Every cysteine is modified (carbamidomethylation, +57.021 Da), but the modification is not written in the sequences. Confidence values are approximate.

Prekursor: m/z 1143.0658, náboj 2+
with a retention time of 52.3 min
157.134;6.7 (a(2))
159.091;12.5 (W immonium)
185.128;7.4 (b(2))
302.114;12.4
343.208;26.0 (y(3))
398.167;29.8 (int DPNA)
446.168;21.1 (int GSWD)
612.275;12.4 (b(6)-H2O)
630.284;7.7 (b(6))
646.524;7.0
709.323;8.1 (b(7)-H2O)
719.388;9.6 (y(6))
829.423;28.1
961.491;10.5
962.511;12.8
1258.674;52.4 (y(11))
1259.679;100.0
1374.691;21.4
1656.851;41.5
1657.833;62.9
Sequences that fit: {"ALGSWDPNADPSIEIQFTPAR": "90%"}
Modified residues: none
Formula: C102H153N27O33
Calculated monoisotopic mass: 2284.1124 Da
Precursor error: +2.0 ppm
Bonds covered: 5 of 20
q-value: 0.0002
Source protein: Aconitate hydratase A (RAM_25225, A0A9R0NZK6)
Protein positions: 64-84
Order not shown by the fragments: A1-L2, G3-D6, P7-D10, P11-I15, Q16-T18, P19-R21

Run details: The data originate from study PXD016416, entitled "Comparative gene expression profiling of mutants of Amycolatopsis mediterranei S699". Species: Amycolatopsis mediterranei S699. Recorded for this sample: material: cells. Digestion: trypsin. The instrument was Q Exactive.